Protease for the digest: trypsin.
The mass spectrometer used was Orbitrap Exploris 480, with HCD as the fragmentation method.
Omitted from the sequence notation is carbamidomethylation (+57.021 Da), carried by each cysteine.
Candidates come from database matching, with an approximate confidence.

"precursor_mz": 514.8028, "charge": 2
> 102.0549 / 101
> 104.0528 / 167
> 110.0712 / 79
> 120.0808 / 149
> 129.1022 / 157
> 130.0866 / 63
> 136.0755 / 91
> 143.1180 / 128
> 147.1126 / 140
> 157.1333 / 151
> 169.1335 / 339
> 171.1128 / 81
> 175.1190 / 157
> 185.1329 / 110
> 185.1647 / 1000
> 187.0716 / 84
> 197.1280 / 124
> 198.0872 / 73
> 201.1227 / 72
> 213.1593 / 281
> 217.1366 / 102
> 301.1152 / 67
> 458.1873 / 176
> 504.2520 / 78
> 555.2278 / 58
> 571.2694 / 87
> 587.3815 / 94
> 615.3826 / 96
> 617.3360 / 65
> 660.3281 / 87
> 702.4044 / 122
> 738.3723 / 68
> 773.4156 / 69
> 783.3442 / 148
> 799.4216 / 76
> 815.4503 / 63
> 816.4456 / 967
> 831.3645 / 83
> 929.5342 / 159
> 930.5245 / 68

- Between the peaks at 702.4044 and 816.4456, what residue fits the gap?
  The peaks are 114.0412 apart, matching asparagine (N) with residue mass 114.0429.

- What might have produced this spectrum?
  #1 VINDLDIVK - 0.99

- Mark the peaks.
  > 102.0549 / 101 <unknown>
> 104.0528 / 167 <unknown>
> 110.0712 / 79 <unknown>
> 120.0808 / 149 <unknown>
> 129.1022 / 157 <y1-H2O>
> 130.0866 / 63 <y1-NH3>
> 136.0755 / 91 <unknown>
> 143.1180 / 128 <unknown>
> 147.1126 / 140 <y1>
> 157.1333 / 151 <unknown>
> 169.1335 / 339 <unknown>
> 171.1128 / 81 <unknown>
> 175.1190 / 157 <unknown>
> 185.1329 / 110 <unknown>
> 185.1647 / 1000 <a2>
> 187.0716 / 84 <unknown>
> 197.1280 / 124 <unknown>
> 198.0872 / 73 <unknown>
> 201.1227 / 72 <unknown>
> 213.1593 / 281 <b2>
> 217.1366 / 102 <unknown>
> 301.1152 / 67 <unknown>
> 458.1873 / 176 <internal NDLD>
> 504.2520 / 78 <unknown>
> 555.2278 / 58 <unknown>
> 571.2694 / 87 <unknown>
> 587.3815 / 94 <y5>
> 615.3826 / 96 <unknown>
> 617.3360 / 65 <unknown>
> 660.3281 / 87 <unknown>
> 702.4044 / 122 <y6>
> 738.3723 / 68 <unknown>
> 773.4156 / 69 <unknown>
> 783.3442 / 148 <unknown>
> 799.4216 / 76 <y7-NH3>
> 815.4503 / 63 <unknown>
> 816.4456 / 967 <y7>
> 831.3645 / 83 <unknown>
> 929.5342 / 159 <y8>
> 930.5245 / 68 <unknown>

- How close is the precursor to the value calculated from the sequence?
  The computed m/z is 514.8030; the error is therefore -0.3 ppm.